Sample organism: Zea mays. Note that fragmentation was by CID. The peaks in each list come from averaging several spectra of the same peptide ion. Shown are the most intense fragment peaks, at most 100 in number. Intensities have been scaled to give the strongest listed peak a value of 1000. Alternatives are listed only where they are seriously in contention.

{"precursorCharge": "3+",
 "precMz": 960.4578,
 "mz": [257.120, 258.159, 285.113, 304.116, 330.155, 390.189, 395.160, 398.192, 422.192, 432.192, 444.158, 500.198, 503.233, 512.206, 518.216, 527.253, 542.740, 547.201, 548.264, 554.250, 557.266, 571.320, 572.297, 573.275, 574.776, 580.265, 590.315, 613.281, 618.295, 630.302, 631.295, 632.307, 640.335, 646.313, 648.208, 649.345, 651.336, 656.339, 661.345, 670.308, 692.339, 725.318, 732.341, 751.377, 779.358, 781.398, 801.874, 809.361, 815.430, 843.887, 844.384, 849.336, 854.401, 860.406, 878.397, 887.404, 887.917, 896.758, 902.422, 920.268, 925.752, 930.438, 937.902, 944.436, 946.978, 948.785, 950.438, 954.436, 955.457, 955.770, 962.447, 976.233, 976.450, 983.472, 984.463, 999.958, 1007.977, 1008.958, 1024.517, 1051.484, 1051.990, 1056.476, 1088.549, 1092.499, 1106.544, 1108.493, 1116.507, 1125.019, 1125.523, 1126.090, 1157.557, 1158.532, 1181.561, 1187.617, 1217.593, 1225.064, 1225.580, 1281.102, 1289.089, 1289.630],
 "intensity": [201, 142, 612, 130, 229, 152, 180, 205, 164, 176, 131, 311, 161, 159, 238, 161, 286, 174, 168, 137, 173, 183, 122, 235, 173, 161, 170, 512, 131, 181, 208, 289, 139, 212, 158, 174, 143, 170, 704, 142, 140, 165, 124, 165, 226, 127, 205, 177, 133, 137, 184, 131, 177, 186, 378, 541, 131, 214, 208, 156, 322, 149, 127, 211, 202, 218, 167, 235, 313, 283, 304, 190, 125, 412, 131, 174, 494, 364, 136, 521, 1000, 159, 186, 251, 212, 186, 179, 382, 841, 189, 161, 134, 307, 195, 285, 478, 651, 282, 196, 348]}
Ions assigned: 285.113 (b3-H2O); 390.189 (y3); 500.198 (b5-H2O); 518.216 (b5); 527.253 (y4); 613.281 (b6-H2O); 631.295 (b6); 640.335 (y5); 751.377 (y6-NH3); 843.887 (y16²⁺); 844.384 (y16²⁺+i); 878.397 (y17-H2O²⁺); 887.404 (y17²⁺); 887.917 (y17²⁺+i); 902.422 (y25³⁺); 954.436 (parent-H2O³⁺); 976.450 (b9-NH3); 983.472 (y9); 984.463 (y9+i); 1007.977 (y19²⁺); 1051.484 (y20²⁺); 1051.990 (y20²⁺+i); 1088.549 (b10-H2O); 1106.544 (b10); 1116.507 (y21-NH3²⁺); 1125.019 (y21²⁺); 1125.523 (y21²⁺+i); 1157.557 (y11); 1181.561 (y22²⁺); 1225.064 (y23²⁺); 1225.580 (y23²⁺+i); 1289.089 (y24²⁺)
Shortlist:
* SSQQSLFSQLSAQQMASSGSAQLHDQK: 0.99
Modified residues: none
Matched intensity: 44%
Cleavages seen: 14 of 26
Order not shown by the fragments: Q9-L10, A12-A16, G19-Q22, D25-K27